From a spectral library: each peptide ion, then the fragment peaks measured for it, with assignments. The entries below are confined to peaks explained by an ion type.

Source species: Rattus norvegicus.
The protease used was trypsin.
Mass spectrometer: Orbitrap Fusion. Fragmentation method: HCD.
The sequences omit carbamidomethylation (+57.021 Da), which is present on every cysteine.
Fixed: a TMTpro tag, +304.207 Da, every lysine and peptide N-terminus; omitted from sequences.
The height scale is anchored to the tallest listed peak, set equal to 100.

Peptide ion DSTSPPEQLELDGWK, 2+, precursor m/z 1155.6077
195.113	9	int PP
305.215	36	cleaved tag
324.156	13	int PPE
355.162	10	int PEQ
420.242	74	b1
451.320	89	y1
452.214	29	int PPEQ
479.279	15	a2
507.274	25	b2
580.326	10	a3
590.311	10	b3-H2O
608.322	49	b3
637.399	17	y2
667.358	31	a4
677.343	34	b4-H2O
694.342	17	int PPEQLE
694.421	100	y3
695.353	88	b4
808.434	17	y11^2
922.531	27	y5
1018.502	11	b7
1051.575	11	y6
1146.559	15	b8
1164.657	11	y7
1615.870	8	y11
Conf.: confident

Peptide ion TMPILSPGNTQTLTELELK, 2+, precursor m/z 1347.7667
183.150	8	int PI-CO
211.144	10	int PI
269.125	8	int PGN
305.215	30	cleaved tag
378.268	11	a1
406.263	77	b1
451.320	85	y1
509.308	18	a2
519.292	21	b2-H2O
537.303	100	b2
564.404	42	y2
634.356	16	b3
693.447	24	y3
719.445	35	a4
747.440	77	b4
806.531	20	y4
860.524	50	b5
919.561	8	a6
929.545	15	b6-H2O
935.573	16	y5
947.557	45	b6
1036.622	21	y6
1149.704	10	y7
1250.753	11	y8
Conf.: confident

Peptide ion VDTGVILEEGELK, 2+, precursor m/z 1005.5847
305.214	54	cleaved tag
376.288	33	a1
404.283	57	b1
451.320	100	y1
519.310	61	b2
564.404	43	y2
620.358	17	b3
677.379	36	b4
748.452	25	a5
750.468	39	y4
776.447	71	b5
803.954	30	y12^2
879.510	20	y5
889.531	47	b6
997.080	12	prec-NH3^2
1002.615	18	b7
1008.553	18	y6
1121.636	15	y7
1122.640	18	y7 isotope
1131.659	15	b8
1234.718	12	y8
1235.723	15	y8 isotope
1446.760	9	b11
Conf.: confident

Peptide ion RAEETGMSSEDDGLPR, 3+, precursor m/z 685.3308
175.119	11	y1
255.145	34	y2-NH3
272.171	19	y2
305.214	11	cleaved tag
395.722	8	b4^2
442.277	100	y4
474.757	8	b6^2
540.276	8	b7^2
557.304	34	y5
583.793	7	b8^2
627.308	9	b9^2
672.329	7	y6
679.326	14	prec-H2O^3
691.830	7	b10^2
749.342	12	b11^2
806.855	13	b12^2
835.368	20	b13^2
888.404	11	y8
975.437	15	y9
1163.496	8	y11
Conf.: confident

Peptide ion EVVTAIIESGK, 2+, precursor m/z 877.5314
305.215	34	cleaved tag
406.262	20	a1
434.257	100	b1
451.320	41	y1
505.331	17	a2
508.341	38	y2
533.326	89	b2
595.374	64	y3
604.399	12	a3
632.394	70	b3
715.431	10	b4-H2O
724.416	50	y4
733.442	46	b4
786.468	21	b5-H2O
804.479	88	b5
837.500	52	y5
868.526	11	prec-H2O^2
917.563	70	b6
950.584	24	y6
1021.621	19	y7
1030.647	30	b7
1122.668	31	y8
1159.689	17	b8
1221.738	19	y9
Conf.: confident

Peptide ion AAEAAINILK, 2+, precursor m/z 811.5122
305.215	57	cleaved tag
348.257	14	a1
376.252	47	b1
447.289	27	b2
451.320	100	y1
564.405	44	y2
576.331	49	b3
647.369	55	b4
677.488	19	y3
718.406	80	b5
791.531	28	y4
831.490	40	b6
904.616	14	y5
945.533	53	b7
975.653	9	y6
1058.617	30	b8
1171.701	8	b9
Conf.: confident